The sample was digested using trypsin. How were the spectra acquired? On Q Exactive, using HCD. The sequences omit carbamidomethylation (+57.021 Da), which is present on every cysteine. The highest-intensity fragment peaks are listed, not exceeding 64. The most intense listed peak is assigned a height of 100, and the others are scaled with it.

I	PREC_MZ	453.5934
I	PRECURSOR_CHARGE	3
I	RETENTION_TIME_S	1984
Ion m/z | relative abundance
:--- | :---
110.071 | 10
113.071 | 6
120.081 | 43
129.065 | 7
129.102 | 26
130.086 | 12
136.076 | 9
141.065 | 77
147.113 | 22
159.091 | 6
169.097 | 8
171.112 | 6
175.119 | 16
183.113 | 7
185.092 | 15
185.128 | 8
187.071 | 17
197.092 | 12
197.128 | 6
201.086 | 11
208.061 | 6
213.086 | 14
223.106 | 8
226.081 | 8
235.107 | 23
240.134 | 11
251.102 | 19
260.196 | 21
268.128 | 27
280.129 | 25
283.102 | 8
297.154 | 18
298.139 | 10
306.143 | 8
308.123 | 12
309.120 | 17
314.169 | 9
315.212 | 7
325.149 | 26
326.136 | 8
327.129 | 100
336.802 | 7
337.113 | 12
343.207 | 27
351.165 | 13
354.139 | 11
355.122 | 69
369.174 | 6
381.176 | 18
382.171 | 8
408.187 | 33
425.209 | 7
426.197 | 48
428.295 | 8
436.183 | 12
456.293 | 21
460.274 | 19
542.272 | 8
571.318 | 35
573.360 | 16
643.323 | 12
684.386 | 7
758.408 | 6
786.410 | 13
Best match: RSVLDSQLAEIK
Confidence in the match: 99%
Not ruled out: none
Modified residues: none
Calculated mass: 1357.7565 Da
Share of listed intensity explained: 21%
Bond coverage: 7 of 11
Neutral mass: 1357.758 Da
Residues the ladder does not order: R1-V3, S6-Q7, A9-E10
What each peak is: y1-18 at 129.102, y1-17 at 130.086, y1 at 147.113, y2 at 260.196, a3 at 315.212, b3 at 343.207, a4 at 428.295, b4 at 456.293, y4 at 460.274, b5 at 571.318, y5 at 573.360, y6-17 at 684.386, a7 at 758.408, b7 at 786.410